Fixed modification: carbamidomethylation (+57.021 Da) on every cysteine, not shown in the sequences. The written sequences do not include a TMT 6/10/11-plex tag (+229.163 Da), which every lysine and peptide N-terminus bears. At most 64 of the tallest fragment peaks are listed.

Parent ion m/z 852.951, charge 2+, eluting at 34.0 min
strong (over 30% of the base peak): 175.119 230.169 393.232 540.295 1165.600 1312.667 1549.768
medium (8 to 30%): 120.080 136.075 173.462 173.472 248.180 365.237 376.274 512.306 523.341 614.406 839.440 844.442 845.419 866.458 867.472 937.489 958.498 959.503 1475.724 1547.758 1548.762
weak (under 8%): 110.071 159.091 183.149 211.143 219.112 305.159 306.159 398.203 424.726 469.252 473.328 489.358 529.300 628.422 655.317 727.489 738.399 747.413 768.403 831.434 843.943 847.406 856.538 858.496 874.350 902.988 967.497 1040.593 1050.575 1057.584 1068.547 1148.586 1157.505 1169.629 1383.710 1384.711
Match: YFPTQALN[+0.9840]FAFR [medium, 80%]; alternatively something unlisted [very low, 20%]
Neutral mass: 1703.887 Da
Marked peaks:
  120.080 imm F
  136.075 imm Y
  175.119 y1
  219.112 int(FA)
  230.169 tag ion
  305.159 y2-NH3
  365.237 a1
  393.232 b1
  398.203 int(PTQA)
  512.306 a2
  540.295 b2
  655.317 y5
  738.399 b4
  768.403 y6
  839.440 y7
  843.943 precursor-H2O(2+)
  844.442 precursor-NH3(2+)
  866.458 b5
  937.489 b6
  967.497 y8
  1050.575 b7
  1068.547 y9
  1148.586 b8-NH3
  1165.600 b8
  1312.667 b9
  1383.710 b10
  1384.711 b10 isotope

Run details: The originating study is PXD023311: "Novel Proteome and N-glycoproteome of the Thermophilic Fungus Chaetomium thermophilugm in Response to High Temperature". The analysed material came from Thermochaetoides thermophila. Recorded for this sample: strain: CGMCC 3.17990; material: mycelium; medium: CCM medium; time: 3 days growth; temperature: 30, 50 and 55 °C mixed in one TMT set; fraction: 7. Proteins were subjected to digestion with trypsin. Spectra were acquired by HCD fragmentation; the instrument was Q Exactive Plus.